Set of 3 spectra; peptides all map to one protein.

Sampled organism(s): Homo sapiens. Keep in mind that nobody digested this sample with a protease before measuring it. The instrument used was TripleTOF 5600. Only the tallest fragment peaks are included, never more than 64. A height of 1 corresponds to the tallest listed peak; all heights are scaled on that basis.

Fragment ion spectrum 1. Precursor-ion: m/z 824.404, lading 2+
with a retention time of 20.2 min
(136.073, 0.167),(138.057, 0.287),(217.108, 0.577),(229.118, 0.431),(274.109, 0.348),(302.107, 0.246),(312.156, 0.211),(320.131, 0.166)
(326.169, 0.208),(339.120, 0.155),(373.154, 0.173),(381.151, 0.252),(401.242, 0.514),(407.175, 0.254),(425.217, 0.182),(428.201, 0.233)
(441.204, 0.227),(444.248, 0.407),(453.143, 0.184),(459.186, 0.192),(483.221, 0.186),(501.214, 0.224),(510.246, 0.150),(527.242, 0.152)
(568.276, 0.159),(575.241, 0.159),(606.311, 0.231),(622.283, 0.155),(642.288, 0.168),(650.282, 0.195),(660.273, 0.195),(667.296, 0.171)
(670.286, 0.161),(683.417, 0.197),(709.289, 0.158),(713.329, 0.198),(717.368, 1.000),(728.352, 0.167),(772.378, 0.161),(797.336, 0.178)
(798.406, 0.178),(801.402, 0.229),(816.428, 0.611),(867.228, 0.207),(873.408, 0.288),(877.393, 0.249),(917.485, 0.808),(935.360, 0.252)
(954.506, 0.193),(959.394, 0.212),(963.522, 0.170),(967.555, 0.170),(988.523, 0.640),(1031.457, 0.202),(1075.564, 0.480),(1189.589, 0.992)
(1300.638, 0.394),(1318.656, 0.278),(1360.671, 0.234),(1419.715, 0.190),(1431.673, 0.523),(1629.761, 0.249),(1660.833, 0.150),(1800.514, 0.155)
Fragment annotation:
m/z 444.248: y4
m/z 717.368: y6 +SW
m/z 816.428: y7 +V
m/z 917.485: y8 +T
m/z 988.523: y9 +A
m/z 1075.564: y10 +S
m/z 1189.589: y11 +N
m/z 1318.656: y12 +E
m/z 229.118: b2 +DI
m/z 660.273: b6
m/z 1360.671: b12
m/z 1431.673: b13 +A
m/z 1300.638: y12-H2O
m/z 312.156: b3-H2O
m/z 441.204: b4-H2O
Interpretation: DITENSATVSWRAPT (99%)

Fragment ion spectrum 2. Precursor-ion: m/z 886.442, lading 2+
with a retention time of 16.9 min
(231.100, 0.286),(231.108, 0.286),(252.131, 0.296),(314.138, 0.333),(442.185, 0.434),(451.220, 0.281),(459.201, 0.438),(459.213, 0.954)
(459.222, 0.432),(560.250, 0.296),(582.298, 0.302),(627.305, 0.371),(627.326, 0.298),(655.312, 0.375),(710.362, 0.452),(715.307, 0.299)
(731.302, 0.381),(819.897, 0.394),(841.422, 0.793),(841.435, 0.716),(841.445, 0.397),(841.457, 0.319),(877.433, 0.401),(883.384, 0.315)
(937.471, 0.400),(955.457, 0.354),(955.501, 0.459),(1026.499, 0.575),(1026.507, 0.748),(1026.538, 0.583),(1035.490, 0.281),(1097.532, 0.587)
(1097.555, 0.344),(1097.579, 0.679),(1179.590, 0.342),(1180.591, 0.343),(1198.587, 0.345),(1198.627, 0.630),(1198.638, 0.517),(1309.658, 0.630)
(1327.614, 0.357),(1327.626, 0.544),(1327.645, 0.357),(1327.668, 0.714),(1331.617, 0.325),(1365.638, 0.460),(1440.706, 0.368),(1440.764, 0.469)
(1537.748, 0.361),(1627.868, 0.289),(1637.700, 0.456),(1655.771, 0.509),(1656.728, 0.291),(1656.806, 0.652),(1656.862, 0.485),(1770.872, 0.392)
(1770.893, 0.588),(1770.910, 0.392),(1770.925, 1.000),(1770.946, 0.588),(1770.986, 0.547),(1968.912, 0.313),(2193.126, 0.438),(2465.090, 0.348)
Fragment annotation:
m/z 459.222: b4
m/z 627.305: b6 +PA
m/z 841.445: b8 +TI
m/z 955.501: b9 +N
m/z 1026.507: b10 +A
m/z 1097.555: b11 +A
m/z 1198.587: b12 +T
m/z 1327.645: b13 +E
m/z 1440.706: b14 +L
m/z 1656.806: b16 +DT
m/z 314.138: y3-H2O
m/z 442.185: b4-NH3
m/z 937.471: b9-H2O
m/z 1180.591: b12-H2O
m/z 1309.658: b13-H2O
m/z 655.312: b13-H2O++
m/z 1537.748: b15-H2O
m/z 819.897: b16-H2O++
m/z 877.433: parent-H2O++
Interpretation: KESNPATINAATELDTP (98%)

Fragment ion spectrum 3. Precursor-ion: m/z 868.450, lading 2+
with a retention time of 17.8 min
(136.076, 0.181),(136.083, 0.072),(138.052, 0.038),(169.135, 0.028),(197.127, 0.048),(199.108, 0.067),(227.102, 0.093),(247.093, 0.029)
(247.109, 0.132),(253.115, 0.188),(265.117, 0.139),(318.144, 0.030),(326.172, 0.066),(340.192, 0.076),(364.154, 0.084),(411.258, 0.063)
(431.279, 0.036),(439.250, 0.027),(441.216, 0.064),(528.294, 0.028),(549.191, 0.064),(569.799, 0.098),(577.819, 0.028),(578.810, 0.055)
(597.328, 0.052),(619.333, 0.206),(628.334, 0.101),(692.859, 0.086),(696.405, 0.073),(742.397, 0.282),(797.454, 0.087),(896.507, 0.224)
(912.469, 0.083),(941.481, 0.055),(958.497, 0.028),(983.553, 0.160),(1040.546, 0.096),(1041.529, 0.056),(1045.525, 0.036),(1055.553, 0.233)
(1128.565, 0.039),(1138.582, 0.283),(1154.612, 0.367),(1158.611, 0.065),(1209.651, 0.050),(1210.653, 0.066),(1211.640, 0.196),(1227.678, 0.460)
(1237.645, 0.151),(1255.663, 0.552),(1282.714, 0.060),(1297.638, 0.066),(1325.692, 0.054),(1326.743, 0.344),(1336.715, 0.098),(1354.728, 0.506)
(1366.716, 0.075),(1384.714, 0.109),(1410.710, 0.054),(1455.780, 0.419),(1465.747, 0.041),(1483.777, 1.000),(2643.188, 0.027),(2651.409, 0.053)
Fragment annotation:
m/z 253.115: y2 +YA
m/z 1297.638: y12
m/z 1410.710: y13 +I
m/z 197.127: b2 +VP
m/z 326.172: b3 +E
m/z 439.250: b4 +I
m/z 696.405: b6 +TR
m/z 797.454: b7 +T
m/z 896.507: b8 +V
m/z 983.553: b9 +S
m/z 1154.612: b11 +GN
m/z 577.819: b11++
m/z 1255.663: b12 +T
m/z 628.334: b12++
m/z 1354.728: b13 +V
m/z 1483.777: b14 +E
m/z 742.397: b14++
m/z 364.154: y3-H2O
m/z 1237.645: b12-H2O
m/z 619.333: b12-H2O++
m/z 1336.715: b13-H2O
m/z 1465.747: b14-H2O
m/z 169.135: a2
m/z 411.258: a4
m/z 1326.743: a13
m/z 1455.780: a14
m/z 199.108: int PE-CO
m/z 227.102: int PE
m/z 136.076: Imm-Y
Interpretation: VPEITRTVSGNTVEYA (99%)

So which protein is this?
Tenascin (TNC, P24821).